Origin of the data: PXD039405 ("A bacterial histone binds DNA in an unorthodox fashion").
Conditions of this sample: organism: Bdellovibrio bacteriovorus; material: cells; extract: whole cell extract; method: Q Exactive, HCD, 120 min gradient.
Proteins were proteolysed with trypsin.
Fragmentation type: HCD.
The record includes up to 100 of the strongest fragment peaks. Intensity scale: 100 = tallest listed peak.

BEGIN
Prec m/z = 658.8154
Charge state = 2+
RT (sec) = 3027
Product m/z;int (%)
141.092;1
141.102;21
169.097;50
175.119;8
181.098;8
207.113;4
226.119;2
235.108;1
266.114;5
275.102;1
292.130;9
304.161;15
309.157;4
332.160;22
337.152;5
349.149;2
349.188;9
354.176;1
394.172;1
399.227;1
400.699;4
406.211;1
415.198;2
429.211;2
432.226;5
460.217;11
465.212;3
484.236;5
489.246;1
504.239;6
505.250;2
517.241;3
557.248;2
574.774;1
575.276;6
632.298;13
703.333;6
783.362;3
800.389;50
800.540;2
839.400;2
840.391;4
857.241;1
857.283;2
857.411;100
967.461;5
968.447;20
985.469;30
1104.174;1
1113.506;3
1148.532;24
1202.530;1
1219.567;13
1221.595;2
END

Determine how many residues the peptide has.
Residues: 13.

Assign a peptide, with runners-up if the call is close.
{"PAYQGPAGAAEER": "99%"}

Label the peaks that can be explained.
a2+	141.102
b2+	169.097
y1+	175.119
int(AY-CO)	207.113
int(GPA)	226.119
int(AY)	235.108
int(YQ)	292.130
y2+	304.161
b3+	332.160
int(YQG)	349.149
int(QGPA)	354.176
y8++	400.699
y3-H2O+	415.198
y9++	429.211
a4+	432.226
b4+	460.217
y10-H2O++	484.236
a5+	489.246
y4+	504.239
b5+	517.241
y11++	574.774
y5+	575.276
y6+	632.298
y7+	703.333
y8-NH3+	783.362
y8+	800.389
y9-H2O+	839.400
y9-NH3+	840.391
y9+	857.411
y10-H2O+	967.461
y10-NH3+	968.447
y10+	985.469
y11+	1148.532
y12-NH3+	1202.530
y12+	1219.567

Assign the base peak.
The m/z 857.411 peak is y9+, meaning the last 9 residues (GPAGAAEER), charge 1+.

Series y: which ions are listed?
y1, y2, y4, y5, y6, y7, y8, y9, y10, y11 and y12.